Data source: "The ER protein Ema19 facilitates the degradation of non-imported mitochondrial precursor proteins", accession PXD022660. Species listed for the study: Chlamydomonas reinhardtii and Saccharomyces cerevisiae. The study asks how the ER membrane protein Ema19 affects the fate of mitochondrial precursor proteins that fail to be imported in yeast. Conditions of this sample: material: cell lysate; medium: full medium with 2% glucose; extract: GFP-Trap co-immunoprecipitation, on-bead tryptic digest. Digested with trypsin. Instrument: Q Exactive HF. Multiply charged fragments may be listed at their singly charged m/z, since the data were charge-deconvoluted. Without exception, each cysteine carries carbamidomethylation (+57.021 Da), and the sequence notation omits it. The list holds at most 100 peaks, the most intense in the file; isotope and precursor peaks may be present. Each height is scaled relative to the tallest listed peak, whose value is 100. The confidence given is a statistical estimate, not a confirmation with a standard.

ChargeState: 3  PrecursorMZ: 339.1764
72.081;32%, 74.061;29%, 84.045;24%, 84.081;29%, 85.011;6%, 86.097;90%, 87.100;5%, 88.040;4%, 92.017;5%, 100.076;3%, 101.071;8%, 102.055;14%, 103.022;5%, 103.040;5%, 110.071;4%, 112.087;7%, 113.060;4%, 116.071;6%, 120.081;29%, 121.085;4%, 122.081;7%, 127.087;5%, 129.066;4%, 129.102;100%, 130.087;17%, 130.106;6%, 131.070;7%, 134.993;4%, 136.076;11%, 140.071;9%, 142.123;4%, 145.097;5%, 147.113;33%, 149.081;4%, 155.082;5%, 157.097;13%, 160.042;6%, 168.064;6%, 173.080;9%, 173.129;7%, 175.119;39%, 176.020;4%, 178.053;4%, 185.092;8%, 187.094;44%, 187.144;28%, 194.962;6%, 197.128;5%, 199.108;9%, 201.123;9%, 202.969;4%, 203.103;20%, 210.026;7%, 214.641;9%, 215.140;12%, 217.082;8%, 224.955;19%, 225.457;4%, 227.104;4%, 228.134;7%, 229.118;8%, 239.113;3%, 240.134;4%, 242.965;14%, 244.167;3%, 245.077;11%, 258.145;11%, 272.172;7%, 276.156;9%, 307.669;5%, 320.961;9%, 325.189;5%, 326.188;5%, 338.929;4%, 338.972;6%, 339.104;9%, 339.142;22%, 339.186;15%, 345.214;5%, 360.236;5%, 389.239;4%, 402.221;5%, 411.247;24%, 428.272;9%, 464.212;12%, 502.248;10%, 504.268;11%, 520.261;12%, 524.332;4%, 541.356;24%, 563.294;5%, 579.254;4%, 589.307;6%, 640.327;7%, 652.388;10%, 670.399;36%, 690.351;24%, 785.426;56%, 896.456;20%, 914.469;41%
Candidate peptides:
1. TEDELPRR (confidence 99%)
Mods: none | Elemental formula: C41H70N14O16 | Calculated monoisotopic mass: 1014.5094 Da | Error: -2.0 ppm | Species: Saccharomyces cerevisiae | Measured neutral mass: 1014.507 Da
Peaks accounted for: 74.061 a1+; 84.045 immonium E-H2O; 86.097 immonium L/I; 87.100 immonium L/I iso1; 88.040 immonium D; 102.055 immonium E; 112.087 immonium R-NH3; 175.119 y1+; 203.103 a2+; 214.641 y3++; 411.247 y3-NH3+; 428.272 y3+; 524.332 y4-NH3+; 541.356 y4+; 652.388 y5-H2O+; 670.399 y5+; 785.426 y6+; 896.456 y7-H2O+; 914.469 y7+